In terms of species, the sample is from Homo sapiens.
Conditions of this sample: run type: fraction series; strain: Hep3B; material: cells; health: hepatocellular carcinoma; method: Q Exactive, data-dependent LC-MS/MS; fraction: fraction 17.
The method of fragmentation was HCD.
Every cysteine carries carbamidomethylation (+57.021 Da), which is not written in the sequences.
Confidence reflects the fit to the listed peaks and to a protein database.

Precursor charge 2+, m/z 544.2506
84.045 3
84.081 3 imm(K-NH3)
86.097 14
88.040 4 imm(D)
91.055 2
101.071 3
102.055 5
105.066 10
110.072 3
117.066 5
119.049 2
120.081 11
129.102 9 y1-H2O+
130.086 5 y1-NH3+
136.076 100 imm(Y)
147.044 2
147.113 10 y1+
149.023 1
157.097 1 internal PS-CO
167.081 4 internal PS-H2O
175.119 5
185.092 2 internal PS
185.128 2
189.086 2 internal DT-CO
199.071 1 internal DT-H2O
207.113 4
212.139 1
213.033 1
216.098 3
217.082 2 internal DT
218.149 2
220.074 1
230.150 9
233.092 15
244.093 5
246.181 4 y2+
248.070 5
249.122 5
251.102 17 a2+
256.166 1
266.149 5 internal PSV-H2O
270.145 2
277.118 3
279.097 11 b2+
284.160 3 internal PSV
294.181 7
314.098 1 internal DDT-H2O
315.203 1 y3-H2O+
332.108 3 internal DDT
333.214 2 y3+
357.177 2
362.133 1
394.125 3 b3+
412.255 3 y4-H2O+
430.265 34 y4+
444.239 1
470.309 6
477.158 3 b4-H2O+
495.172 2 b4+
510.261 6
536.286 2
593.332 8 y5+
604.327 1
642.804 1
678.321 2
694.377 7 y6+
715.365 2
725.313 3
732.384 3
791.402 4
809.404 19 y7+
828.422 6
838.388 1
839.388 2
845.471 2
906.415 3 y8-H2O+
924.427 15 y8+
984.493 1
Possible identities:
* YDDTYPSVK	near certain
PTMs: none
Elemental formula: C49H70N10O18
Calculated monoisotopic mass: 1086.4870 Da
Error: -0.3 ppm
Backbone bonds with an ion: 8 of 8
Taxon: Homo sapiens
Measured neutral mass: 1086.487 Da